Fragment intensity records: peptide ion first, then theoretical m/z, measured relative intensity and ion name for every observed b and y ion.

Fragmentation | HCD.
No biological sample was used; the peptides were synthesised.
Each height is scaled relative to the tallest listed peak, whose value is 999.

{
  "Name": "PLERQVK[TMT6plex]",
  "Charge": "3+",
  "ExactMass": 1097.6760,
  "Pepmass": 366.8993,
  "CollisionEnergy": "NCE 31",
  "data": {"312.68": [30, "b5^2+"], "376.28": [200, "y1"], "380.26": [120, "y4^2+"], "444.78": [420, "y5^2+"], "475.34": [40, "y2"], "501.32": [999, "y6^2+"], "603.40": [50, "y3"]}
}

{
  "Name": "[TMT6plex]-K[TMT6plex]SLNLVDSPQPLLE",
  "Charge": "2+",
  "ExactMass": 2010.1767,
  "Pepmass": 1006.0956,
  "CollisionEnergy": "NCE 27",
  "data": {"261.14": [170, "y2"], "374.23": [20, "y3"], "471.28": [999, "y4"], "587.43": [40, "b1"], "599.34": [20, "y5"], "614.89": [410, "b7^2+"], "658.40": [160, "b8^2+"], "674.46": [10, "b2"], "696.39": [140, "y6"], "706.93": [40, "b9^2+"], "770.96": [829, "b10^2+"], "783.42": [100, "y7"], "787.54": [20, "b3"], "819.48": [60, "b11^2+"], "876.03": [440, "b12^2+"], "901.59": [20, "b4"], "932.57": [290, "b13^2+"], "1014.67": [30, "b5"], "1113.74": [60, "b6"], "1228.77": [130, "b7"], "1315.80": [70, "b8"], "1540.91": [40, "b10"]}
}

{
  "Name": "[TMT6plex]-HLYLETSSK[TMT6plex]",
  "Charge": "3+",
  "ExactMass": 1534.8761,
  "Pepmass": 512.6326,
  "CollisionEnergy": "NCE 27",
  "data": {"232.16": [30, "y2^2+"], "240.66": [40, "b2^2+"], "275.67": [100, "y3^2+"], "322.19": [569, "b3^2+"], "326.20": [80, "y4^2+"], "367.23": [150, "b1"], "376.28": [460, "y1"], "378.73": [619, "b4^2+"], "390.72": [20, "y5^2+"], "443.26": [999, "b5^2+"], "447.26": [20, "y6^2+"], "463.31": [899, "y2"], "480.31": [490, "b2"], "493.78": [320, "b6^2+"], "528.79": [80, "y7^2+"], "537.30": [30, "b7^2+"], "550.34": [979, "y3"], "643.38": [849, "b3"], "651.39": [819, "y4"], "756.46": [320, "b4"], "780.43": [310, "y5"], "885.50": [360, "b5"], "893.51": [70, "y6"], "986.55": [30, "b6"]}
}

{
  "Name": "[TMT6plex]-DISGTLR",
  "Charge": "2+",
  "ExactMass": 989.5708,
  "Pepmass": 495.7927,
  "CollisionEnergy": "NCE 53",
  "data": {"175.12": [819, "y1"], "288.20": [90, "y2"], "345.20": [999, "b1"], "389.25": [10, "y3"], "446.27": [50, "y4"], "458.28": [290, "b2"], "533.30": [60, "y5"], "545.31": [280, "b3"], "602.33": [340, "b4"], "646.39": [140, "y6"], "703.38": [20, "b5"]}
}

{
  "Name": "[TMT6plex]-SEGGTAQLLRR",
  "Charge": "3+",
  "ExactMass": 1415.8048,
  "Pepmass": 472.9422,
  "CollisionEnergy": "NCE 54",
  "data": {"175.12": [999, "y1"], "222.66": [10, "y3^2+"], "279.20": [20, "y4^2+"], "317.20": [270, "b1"], "331.22": [30, "y2"], "378.75": [20, "y6^2+"], "444.30": [20, "y3"], "446.24": [350, "b2"], "503.27": [320, "b3"], "560.29": [310, "b4"], "661.34": [110, "b5"], "732.37": [30, "b6"], "860.43": [10, "b7"]}
}

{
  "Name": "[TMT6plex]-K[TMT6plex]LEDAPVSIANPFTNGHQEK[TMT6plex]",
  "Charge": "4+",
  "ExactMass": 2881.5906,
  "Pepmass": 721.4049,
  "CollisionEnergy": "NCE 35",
  "data": {"294.22": [40, "b1^2+"], "350.76": [40, "b2^2+"], "376.28": [430, "y1"], "385.72": [200, "y4^2+"], "414.23": [110, "y5^2+"], "415.28": [110, "b3^2+"], "471.25": [90, "y6^2+"], "472.79": [999, "b4^2+"], "505.32": [420, "y2"], "508.31": [480, "b5^2+"], "521.78": [120, "y7^2+"], "556.84": [210, "b6^2+"], "587.43": [40, "b1"], "595.31": [30, "y8^2+"], "606.37": [519, "b7^2+"], "633.38": [589, "y3"], "643.84": [360, "y9^2+"], "649.89": [969, "b8^2+"], "700.86": [80, "y10^2+"], "706.43": [360, "b9^2+"], "736.38": [100, "y11^2+"], "741.95": [739, "b10^2+"], "750.75": [40, "b17^3+"], "770.44": [170, "y4"], "792.92": [30, "y12^2+"], "793.43": [50, "b18^3+"], "798.97": [659, "b11^2+"], "827.46": [260, "y5"], "836.44": [90, "y13^2+"], "934.50": [80, "y15^2+"], "941.50": [240, "y6"], "944.58": [210, "b4"], "970.02": [40, "y16^2+"], "971.56": [30, "b14^2+"], "1015.62": [170, "b5"], "1042.55": [310, "y7"], "1057.09": [40, "b16^2+"], "1189.62": [80, "y8"], "1211.74": [50, "b7"], "1286.67": [180, "y9"], "1298.77": [40, "b8"], "1400.71": [30, "y10"], "1411.86": [30, "b9"], "1471.75": [40, "y11"], "1482.89": [30, "b10"], "1596.94": [40, "b11"]}
}

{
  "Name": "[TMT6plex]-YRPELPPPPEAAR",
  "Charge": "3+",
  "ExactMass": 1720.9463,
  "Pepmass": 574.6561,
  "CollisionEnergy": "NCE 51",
  "data": {"175.12": [689, "y1"], "246.16": [80, "y2"], "272.15": [60, "y5^2+"], "275.17": [160, "b2^2+"], "317.19": [320, "y3"], "320.67": [100, "y6^2+"], "323.70": [90, "b3^2+"], "388.22": [999, "b4^2+"], "393.23": [280, "b1"], "444.76": [659, "b5^2+"], "446.24": [50, "y4"], "493.29": [290, "b6^2+"], "541.81": [110, "b7^2+"], "543.29": [360, "y5"], "549.33": [90, "b2"], "640.34": [360, "y6"], "646.39": [60, "b3"], "703.39": [60, "b10^2+"], "737.39": [210, "y7"], "774.42": [20, "b12^2+"], "775.43": [240, "b4"], "834.45": [100, "y8"], "888.51": [30, "b5"], "947.53": [10, "y9"], "1173.63": [10, "y11"]}
}

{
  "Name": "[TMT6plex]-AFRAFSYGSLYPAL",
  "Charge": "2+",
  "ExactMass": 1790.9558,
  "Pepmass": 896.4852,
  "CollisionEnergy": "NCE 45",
  "data": {"132.10": [261, "y1"], "203.14": [550, "y2"], "300.19": [912, "y3"], "301.21": [999, "b1"], "448.28": [550, "b2"], "463.26": [58, "y4"], "536.79": [188, "b7^2+"], "565.30": [579, "b8^2+"], "604.38": [333, "b3"], "608.82": [492, "b9^2+"], "665.36": [72, "b10^2+"], "675.41": [87, "b4"], "822.48": [58, "b5"], "909.51": [101, "b6"], "1072.58": [87, "b7"], "1129.60": [174, "b8"], "1216.63": [304, "b9"], "1329.72": [29, "b10"]}
}